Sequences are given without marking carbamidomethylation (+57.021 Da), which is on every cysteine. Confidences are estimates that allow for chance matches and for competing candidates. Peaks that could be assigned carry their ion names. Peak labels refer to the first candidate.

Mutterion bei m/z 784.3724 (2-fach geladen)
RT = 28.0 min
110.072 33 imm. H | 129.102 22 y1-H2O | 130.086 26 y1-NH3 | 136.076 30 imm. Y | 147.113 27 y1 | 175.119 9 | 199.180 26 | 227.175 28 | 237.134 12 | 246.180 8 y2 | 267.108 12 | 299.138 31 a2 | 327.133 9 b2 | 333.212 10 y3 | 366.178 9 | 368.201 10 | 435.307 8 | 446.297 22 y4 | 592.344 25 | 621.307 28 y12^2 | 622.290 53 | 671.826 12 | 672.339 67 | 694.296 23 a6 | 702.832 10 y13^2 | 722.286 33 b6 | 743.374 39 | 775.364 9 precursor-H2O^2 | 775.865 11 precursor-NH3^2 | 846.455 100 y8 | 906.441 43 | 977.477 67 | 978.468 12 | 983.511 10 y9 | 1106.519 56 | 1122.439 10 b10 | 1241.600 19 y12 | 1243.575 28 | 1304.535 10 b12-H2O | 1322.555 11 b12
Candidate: YYGNSHPTSDLSVK - 99%
Elemental formula: C69H102N18O24
Matched intensity: 49%
Cleavages seen: 8 of 13
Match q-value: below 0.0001
From protein: Serine protease K12H4.7 (A0A7M7QNF4)
Protein positions: 120-133
Taxon: Nasonia vitripennis
Stretches of unproven order: G3-S5, P7-D10
Apparently also in the isolation window: IIVHEAYAPAQSNR (2+, m/z 784.91): y1 175.119, b2 227.175, b5 592.344, y6 672.339, y7 743.374, y8 906.441, y9 977.477, y10 1106.519, y11 1243.575

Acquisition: Organism of origin: Nasonia vitripennis. The digest was prepared with trypsin. The instrument was Q Exactive HF.